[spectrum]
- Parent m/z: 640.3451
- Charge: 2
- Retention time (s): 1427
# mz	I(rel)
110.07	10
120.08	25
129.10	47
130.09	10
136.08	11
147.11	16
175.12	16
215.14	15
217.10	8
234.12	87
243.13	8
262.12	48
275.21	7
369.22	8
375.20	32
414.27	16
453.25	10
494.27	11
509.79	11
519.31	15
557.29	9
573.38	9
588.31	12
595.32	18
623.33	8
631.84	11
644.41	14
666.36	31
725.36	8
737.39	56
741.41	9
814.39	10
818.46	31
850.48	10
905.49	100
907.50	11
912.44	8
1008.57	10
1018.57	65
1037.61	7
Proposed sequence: NFLSC[+71.0371]AANLKK
Estimated confidence: 0.70
Other candidates: n/a
Neutral mass: 1278.676 Da
Fragment assignments:
120.08 → imm F
129.10 → y1-H2O
130.09 → y1-NH3
147.11 → y1
234.12 → a2
262.12 → b2
275.21 → y2
375.20 → b3
453.25 → y8²⁺
509.79 → y9²⁺
631.84 → precursor-NH3²⁺
644.41 → y6
818.46 → y7
905.49 → y8
1018.57 → y9

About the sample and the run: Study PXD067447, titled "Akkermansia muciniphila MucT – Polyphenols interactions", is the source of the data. The sample is from Akkermansia muciniphila ATCC BAA-835. Sample details: strain: MucT (ATCC BAA-835); material: cells; medium: basal medium; treatment: vehicle control; time: 12 h. The digestion used trypsin. Fragment spectra were generated by HCD and measured on Orbitrap Exploris 480.